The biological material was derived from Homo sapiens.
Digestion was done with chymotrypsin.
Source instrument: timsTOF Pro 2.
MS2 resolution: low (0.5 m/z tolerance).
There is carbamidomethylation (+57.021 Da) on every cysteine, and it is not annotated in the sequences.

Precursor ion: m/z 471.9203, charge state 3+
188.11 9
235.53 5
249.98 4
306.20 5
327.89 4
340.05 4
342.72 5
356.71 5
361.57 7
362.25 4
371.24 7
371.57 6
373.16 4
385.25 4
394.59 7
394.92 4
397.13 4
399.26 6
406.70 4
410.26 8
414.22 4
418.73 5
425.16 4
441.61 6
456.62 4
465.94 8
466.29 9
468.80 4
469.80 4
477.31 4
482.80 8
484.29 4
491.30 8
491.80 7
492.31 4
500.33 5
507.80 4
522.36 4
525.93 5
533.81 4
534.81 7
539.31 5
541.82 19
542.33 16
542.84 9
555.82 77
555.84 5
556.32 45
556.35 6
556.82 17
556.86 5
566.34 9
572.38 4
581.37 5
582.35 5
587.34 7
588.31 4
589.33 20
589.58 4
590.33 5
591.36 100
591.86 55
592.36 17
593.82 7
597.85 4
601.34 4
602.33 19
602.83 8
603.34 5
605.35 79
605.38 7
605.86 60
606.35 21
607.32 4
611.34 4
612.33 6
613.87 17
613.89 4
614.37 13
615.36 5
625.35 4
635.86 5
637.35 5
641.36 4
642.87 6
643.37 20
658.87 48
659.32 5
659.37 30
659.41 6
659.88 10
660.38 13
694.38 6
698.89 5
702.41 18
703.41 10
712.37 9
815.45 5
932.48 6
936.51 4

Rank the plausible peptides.
PLRDETLREVW
Confidence in the match: 99%

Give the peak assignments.
precursor-H2O+++ = 466.29 | b9++ = 555.82 | y4 = 589.33 | y9++ = 602.33 | b10++ = 605.35 | b5 = 611.34 | y10++ = 658.87 | y5 = 702.41 | y5 isotope = 703.41 | b6 = 712.37 | y7 = 932.48